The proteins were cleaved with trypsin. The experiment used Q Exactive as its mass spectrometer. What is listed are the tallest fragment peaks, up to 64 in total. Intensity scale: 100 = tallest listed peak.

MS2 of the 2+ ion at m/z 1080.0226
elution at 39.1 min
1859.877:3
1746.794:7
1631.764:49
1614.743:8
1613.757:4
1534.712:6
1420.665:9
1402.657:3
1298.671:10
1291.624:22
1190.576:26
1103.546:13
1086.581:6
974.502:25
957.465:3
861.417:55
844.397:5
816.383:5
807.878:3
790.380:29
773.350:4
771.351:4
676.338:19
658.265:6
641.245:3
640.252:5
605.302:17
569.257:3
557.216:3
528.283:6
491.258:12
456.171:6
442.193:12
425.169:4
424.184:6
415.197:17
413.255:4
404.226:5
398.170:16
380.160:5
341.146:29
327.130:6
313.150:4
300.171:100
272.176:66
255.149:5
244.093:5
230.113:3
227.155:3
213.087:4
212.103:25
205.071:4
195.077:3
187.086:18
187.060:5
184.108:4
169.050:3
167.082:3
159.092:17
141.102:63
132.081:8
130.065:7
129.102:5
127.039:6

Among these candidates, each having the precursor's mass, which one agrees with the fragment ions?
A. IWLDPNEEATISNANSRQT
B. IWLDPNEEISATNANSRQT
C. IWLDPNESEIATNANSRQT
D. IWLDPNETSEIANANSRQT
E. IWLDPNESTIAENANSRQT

D

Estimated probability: 99%
Ions assigned: 404.226 y3+; 491.258 y4+; 605.302 y5+; 676.338 y6+; 790.380 y7+; 861.417 y8+; 974.502 y9+; 1103.546 y10+; 1190.576 y11+; 1291.624 y12+; 1420.665 y13+; 1534.712 y14+; 1631.764 y15+; 816.383 y15++; 1746.794 y16+; 1859.877 y17+; 300.171 b2+; 413.255 b3+; 528.283 b4+; 230.113 y2-H2O+; 773.350 y7-NH3+; 844.397 y8-NH3+; 1402.657 y13-H2O+; 1613.757 y15-H2O+; 1614.743 y15-NH3+; 807.878 y15-NH3++; 272.176 a2+; 184.108 int(PN-CO); 212.103 int(PN); 213.087 int(DP); 244.093 int(NE); 327.130 int(DPN); 341.146 int(PNE); 415.197 int(WLD); 442.193 int(PNET); 456.171 int(DPNE); 658.265 int(PNETSE); 159.092 immonium W